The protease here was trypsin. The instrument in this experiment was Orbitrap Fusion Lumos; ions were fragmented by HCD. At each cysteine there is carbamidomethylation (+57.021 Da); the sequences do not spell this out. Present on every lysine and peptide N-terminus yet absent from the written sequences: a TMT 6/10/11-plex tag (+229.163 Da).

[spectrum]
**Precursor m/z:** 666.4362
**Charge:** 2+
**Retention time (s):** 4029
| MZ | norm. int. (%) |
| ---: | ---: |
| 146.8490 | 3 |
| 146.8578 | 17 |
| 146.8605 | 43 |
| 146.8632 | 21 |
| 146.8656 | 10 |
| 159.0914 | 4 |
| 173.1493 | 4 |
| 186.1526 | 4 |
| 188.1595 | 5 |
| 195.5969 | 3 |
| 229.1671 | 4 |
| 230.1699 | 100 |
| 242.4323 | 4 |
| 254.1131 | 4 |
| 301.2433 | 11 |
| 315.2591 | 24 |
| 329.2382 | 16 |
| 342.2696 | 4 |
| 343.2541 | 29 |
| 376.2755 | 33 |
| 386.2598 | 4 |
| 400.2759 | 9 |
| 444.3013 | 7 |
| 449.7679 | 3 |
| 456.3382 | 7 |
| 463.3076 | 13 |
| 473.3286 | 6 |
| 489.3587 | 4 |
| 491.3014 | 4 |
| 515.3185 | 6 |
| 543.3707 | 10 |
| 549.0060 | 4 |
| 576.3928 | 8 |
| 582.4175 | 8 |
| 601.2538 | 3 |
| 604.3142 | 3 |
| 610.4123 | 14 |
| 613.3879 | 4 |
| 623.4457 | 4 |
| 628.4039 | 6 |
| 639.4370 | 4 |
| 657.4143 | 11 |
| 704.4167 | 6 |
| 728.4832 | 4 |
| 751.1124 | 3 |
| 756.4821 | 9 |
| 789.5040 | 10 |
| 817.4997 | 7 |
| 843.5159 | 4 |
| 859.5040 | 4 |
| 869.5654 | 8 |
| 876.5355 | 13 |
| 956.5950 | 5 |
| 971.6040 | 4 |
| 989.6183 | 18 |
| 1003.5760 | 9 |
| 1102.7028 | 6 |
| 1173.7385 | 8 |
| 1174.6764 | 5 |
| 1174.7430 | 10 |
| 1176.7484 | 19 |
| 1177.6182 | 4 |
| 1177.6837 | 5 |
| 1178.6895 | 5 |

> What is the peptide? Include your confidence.
#1 ILSNVISK (99%)

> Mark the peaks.
230.1699: intact tag
315.2591: a1
343.2541: b1
376.2755: y1
456.3382: b2
463.3076: y2
543.3707: b3
576.3928: y3
657.4143: b4
728.4832: a5
756.4821: b5
789.5040: y5
859.5040: y6-NH3
869.5654: b6
876.5355: y6
956.5950: b7
971.6040: y7-H2O
989.6183: y7

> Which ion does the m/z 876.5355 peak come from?
Ion: y6. m/z: 876.5355. Corresponds to the last 6 residues (SNVISK), charge 1+.

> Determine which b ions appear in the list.
b1, b2, b3, b4, b5, b6 and b7.